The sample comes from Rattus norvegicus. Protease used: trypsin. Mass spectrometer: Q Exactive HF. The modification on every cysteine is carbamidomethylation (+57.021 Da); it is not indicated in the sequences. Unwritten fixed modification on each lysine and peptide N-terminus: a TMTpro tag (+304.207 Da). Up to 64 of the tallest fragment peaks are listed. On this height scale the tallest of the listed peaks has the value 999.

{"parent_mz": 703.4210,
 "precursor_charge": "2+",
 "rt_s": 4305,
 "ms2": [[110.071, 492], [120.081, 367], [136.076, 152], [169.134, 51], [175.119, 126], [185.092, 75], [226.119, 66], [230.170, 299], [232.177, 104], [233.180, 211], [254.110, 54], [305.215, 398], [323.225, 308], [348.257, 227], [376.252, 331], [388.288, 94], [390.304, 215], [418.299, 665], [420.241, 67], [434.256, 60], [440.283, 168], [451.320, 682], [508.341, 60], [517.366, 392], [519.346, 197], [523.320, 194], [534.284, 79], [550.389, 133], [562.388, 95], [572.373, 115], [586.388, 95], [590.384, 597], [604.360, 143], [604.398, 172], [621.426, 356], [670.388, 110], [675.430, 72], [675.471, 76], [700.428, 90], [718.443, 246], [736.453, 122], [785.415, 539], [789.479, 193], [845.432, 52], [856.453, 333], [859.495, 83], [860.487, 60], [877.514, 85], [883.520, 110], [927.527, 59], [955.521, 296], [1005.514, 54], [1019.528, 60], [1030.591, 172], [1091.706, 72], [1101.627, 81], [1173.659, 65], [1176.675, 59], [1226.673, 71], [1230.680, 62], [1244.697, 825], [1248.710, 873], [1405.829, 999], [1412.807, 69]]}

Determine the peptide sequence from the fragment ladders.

In neutral form, the 2+ precursor at m/z 703.4210 has a mass of 1404.827 Da.

y series read C-terminus first; origin at water plus a proton (19.018):
y1 451.320: +432.302 = K(+304.21)
y2 550.389: +99.069 = V
y3 621.426: +71.037 = A
y4 736.453: +115.027 = a mass that would fit D
y5 883.520: +147.067 = F
y6 1030.591: +147.071 = F
MH+ - last y ion: 375.24 = A with the terminal +304.21

With a proton (1.007) as the starting point, the b ladder from the N-terminus reads:
b1 376.252: +375.245 = A with the terminal +304.21
b2 523.320: +147.068 = F
b3 670.388: +147.068 = F
b4 785.415: +115.027 = a mass that would fit D
b5 856.453: +71.038 = A
b6 955.521: +99.068 = V
Step from the final b ion to the whole peptide (MH+ - H2O): 432.30 = K(+304.21)

Putting the steps together: AFF[115.027 Da]AVK. This is not a full sequence.

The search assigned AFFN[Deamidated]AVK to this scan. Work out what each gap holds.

N[Deamidated] weighs 115.027, for the gap of 115.027.
Total: 1404.826 Da calculated, 1404.827 Da from the precursor.

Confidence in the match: 99%
Assigned peaks: 451.320 y1, 550.389 y2, 621.426 y3, 736.453 y4, 883.520 y5, 1030.591 y6, 376.252 b1, 523.320 b2, 670.388 b3, 785.415 b4, 856.453 b5, 955.521 b6, 604.398 y3-NH3, 718.443 y4-H2O, 348.257 a1, 927.527 a6, 1405.829 p, 120.081 Imm-F, 305.215 intact tag